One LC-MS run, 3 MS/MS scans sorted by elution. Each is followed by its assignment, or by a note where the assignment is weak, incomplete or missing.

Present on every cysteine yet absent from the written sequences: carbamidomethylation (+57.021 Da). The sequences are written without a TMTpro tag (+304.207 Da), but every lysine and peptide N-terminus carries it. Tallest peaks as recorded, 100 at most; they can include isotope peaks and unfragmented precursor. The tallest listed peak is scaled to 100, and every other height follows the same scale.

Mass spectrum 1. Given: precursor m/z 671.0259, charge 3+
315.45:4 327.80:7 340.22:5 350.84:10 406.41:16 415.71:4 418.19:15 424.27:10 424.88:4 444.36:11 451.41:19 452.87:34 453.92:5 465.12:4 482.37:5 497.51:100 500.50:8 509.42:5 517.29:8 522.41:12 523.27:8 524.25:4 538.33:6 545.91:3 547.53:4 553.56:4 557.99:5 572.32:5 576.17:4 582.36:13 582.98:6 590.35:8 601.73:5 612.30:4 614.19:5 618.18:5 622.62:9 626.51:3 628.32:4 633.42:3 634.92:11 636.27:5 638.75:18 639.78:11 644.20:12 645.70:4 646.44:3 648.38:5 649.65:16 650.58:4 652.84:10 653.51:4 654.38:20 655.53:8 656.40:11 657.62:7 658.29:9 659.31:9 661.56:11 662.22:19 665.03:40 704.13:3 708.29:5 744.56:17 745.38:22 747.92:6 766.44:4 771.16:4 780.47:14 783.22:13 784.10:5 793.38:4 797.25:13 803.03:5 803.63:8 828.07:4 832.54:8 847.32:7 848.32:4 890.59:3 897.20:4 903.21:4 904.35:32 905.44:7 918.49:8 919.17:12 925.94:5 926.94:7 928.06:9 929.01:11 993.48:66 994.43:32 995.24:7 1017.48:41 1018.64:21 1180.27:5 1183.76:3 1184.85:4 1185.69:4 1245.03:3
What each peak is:
| m/z | ion |
|---|---|
| 418.19 | y4 |
| 517.29 | y5 +V |
| 654.38 | y6 +H |
| 783.22 | y7 +E |
| 993.48 | y9 +PL |
| 497.51 | y9²⁺ |
| 582.36 | y11²⁺ +GL |
| 803.03 | y15²⁺ |
| 406.41 | b1 +T |
| 590.35 | b3 +PS |
| 847.32 | b5 +QE |
| 904.35 | b6 +G |
| 452.87 | b6²⁺ |
| 1017.48 | b7 +L |
| 797.25 | b12²⁺ |
| 832.54 | b13²⁺ +A |
| 918.49 | b15²⁺ +GD |
| 636.27 | y6-H2O |
| 745.38 | y14-H2O²⁺ |
| 572.32 | b3-H2O |
| 665.03 | prec-H2O³⁺ |
| 655.53 | y6 M+1 |
| 784.10 | y7 M+1 |
| 848.32 | b5 M+1 |
| 905.44 | b6 M+1 |
| 994.43 | y9 M+1 |
| 1018.64 | b7 M+1 |
Leading candidate: TPSQEGLPLEHVAGDR at M+1 [0.99]
Measured neutral mass: 2010.056 Da (M+1 peak)

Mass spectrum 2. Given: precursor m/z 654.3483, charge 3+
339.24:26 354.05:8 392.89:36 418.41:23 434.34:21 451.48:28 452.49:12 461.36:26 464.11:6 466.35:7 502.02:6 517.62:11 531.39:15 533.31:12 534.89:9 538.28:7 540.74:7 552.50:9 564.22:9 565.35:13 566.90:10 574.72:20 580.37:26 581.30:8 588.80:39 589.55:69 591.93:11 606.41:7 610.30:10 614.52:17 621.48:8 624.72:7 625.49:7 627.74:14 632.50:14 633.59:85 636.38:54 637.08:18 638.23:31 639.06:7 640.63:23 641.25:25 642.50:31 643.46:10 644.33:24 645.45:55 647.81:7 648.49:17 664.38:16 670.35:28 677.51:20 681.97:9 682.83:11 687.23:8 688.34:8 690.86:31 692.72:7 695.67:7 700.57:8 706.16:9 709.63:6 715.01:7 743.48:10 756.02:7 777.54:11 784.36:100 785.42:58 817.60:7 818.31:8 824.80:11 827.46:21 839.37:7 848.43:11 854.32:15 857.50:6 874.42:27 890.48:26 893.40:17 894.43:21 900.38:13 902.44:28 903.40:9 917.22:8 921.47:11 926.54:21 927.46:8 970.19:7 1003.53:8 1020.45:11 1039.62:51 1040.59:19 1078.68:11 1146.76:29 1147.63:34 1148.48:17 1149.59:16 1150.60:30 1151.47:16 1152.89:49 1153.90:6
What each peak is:
| m/z | ion |
|---|---|
| 687.23 | y7 |
| 784.36 | y8 +P |
| 392.89 | y8²⁺ |
| 921.47 | y9 +H |
| 461.36 | y9²⁺ |
| 418.41 | b1 +L |
| 533.31 | b2 +D |
| 664.38 | b3 +M |
| 827.46 | b4 +Y |
| 926.54 | b5 +V |
| 1039.62 | b6 +L |
| 588.80 | b7²⁺ +H |
| 893.40 | b14²⁺ |
| 756.02 | b11-H2O²⁺ |
| 636.38 | a3 |
| 785.42 | y8 M+1 |
| 927.46 | b5 M+1 |
| 1040.59 | b6 M+1 |
Leading candidate: LDMYVLHPPSAGAER at M+1 [0.99]
Measured neutral mass: 1960.023 Da (M+1 peak)

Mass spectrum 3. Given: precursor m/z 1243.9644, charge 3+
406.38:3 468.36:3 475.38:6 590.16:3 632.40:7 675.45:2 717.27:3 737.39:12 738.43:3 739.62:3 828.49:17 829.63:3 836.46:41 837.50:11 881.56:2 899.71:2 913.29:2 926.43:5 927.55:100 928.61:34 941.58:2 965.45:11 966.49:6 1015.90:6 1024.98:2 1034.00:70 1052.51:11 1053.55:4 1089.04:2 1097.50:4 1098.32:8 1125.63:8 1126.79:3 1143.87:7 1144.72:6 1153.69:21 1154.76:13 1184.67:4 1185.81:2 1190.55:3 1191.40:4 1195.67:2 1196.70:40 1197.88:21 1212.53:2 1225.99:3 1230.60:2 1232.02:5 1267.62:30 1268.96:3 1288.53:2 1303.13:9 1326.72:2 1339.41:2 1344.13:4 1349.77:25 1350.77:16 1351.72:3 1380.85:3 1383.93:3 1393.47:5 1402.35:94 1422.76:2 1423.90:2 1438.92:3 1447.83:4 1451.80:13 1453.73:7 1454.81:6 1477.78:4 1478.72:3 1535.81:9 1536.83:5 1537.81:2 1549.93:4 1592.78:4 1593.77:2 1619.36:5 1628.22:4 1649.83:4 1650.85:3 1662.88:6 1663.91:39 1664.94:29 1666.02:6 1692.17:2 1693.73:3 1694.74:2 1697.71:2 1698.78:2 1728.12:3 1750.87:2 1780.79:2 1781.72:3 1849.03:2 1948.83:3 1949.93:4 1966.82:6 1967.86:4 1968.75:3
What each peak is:
| m/z | ion |
|---|---|
| 836.46 | y7 |
| 965.45 | y8 +E |
| 1052.51 | y9 +S |
| 1153.69 | y10 +T |
| 1349.77 | y12 +PV |
| 675.45 | y12²⁺ |
| 1477.78 | y13 +Q |
| 1592.78 | y14 +D |
| 1693.73 | y15 +T |
| 1780.79 | y16 +S |
| 1267.62 | y23²⁺ |
| 1303.13 | y24²⁺ +A |
| 1402.35 | y26²⁺ +PT |
| 1451.80 | y27²⁺ +V |
| 1549.93 | y29²⁺ +PV |
| 1662.88 | y31²⁺ +PE |
| 406.38 | b1 +T |
| 632.40 | b3 +PE |
| 828.49 | b5 +PV |
| 927.55 | b6 +V |
| 1125.63 | b8 +PT |
| 1196.70 | b9 +A |
| 1422.76 | b11 +PE |
| 1535.81 | b12 +L |
| 1849.03 | b15 +Q[Deamidated]PS |
| 1447.83 | b25²⁺ |
| 1230.60 | b21-H2O²⁺ |
| 1619.36 | b28-H2O²⁺ |
| 829.63 | b5 M+1 |
| 837.50 | y7 M+1 |
| 928.61 | b6 M+1 |
| 1053.55 | y9 M+1 |
| 1126.79 | b8 M+1 |
| 1197.88 | b9 M+1 |
| 1350.77 | y12 M+1 |
| 1478.72 | y13 M+1 |
| 1536.83 | b12 M+1 |
| 1593.77 | y14 M+1 |
| 1694.74 | y15 M+1 |
Leading candidate: TPEPVVPTAPELQ[Deamidated]PSTSTDQPVTSEPTYQATR [0.30]; else TPEPVVPTAPELQPSTSTDQ[Deamidated]PVTSEPTYQATR [0.25]; else something unlisted [0.45]
Measured neutral mass: 3728.871 Da

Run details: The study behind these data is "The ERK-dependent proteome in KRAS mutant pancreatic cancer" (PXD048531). Organism: Homo sapiens. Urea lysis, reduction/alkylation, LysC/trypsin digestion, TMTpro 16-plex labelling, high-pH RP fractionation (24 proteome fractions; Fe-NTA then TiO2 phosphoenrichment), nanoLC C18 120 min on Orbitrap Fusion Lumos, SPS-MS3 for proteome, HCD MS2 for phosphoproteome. Recorded for this sample: material: cultured cells; health: pancreatic ductal adenocarcinoma (KRAS mutant); extract: total peptides (global proteome); multiplexed conditions: SCH772984 1 uM vs vehicle (DMSO), 1 h and 24 h; fraction: 8. The digest was prepared with trypsin. The spectra come from Orbitrap Fusion Lumos, and fragmentation was by CID. Expect fragment mass errors of up to 0.5 m/z.